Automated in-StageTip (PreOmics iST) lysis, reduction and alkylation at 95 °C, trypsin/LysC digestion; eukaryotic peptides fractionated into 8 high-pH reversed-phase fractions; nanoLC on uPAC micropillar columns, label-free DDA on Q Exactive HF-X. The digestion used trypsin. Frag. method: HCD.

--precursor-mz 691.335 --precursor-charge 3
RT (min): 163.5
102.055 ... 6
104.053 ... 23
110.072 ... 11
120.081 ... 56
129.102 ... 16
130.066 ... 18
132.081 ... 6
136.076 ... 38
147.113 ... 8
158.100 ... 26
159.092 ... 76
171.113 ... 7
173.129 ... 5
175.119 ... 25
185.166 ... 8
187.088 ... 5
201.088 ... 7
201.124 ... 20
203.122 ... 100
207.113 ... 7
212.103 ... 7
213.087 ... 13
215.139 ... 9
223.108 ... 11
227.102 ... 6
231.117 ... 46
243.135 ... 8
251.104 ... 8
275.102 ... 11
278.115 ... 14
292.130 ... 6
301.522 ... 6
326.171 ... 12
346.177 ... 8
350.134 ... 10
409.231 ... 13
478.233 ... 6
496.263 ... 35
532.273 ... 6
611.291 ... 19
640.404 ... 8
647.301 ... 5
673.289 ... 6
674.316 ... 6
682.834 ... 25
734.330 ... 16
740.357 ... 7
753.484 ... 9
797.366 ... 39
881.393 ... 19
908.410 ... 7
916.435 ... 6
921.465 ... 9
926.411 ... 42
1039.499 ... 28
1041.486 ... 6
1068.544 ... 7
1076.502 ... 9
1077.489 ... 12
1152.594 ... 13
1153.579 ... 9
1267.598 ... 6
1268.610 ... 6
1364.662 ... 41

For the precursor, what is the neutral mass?
It is 2070.983 Da, since (m/z − 1.00728) × 3 gives that value.

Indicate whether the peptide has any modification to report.
No, nothing to report.

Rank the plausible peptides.
MVLSYNPDLLEWDSPHR - 0.99

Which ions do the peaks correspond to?
102.055 is imm E | 104.053 is imm M | 110.072 is imm H | 136.076 is imm Y | 159.092 is imm W | 173.129 is internal-LS-28 | 175.119 is y(1) | 201.124 is internal-LS | 203.122 is a(2) | 212.103 is internal-NP | 213.087 is internal-PD | 215.139 is internal-LE-28 | 223.108 is internal-SY-28 | 231.117 is b(2) | 243.135 is internal-LE | 251.104 is internal-SY | 278.115 is internal-YN | 326.171 is internal-PDL | 409.231 is y(3) | 478.233 is internal-LSYN | 496.263 is y(4) | 611.291 is y(5) | 674.316 is y(11)-17^2 | 682.834 is y(11)^2 | 797.366 is y(6) | 908.410 is y(7)-18 | 926.411 is y(7) | 1039.499 is y(8) | 1267.598 is y(10) | 1268.610 is y(10) M+1 | 1364.662 is y(11)

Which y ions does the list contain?
y1, y3, y4, y5, y6, y7, y8, y10 and y11.

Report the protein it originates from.
PHD finger protein 19 (PHF19, A0A8V1AC69, Gallus gallus), residues 308 to 324.

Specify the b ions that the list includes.
b2.

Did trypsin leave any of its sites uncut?
Zero.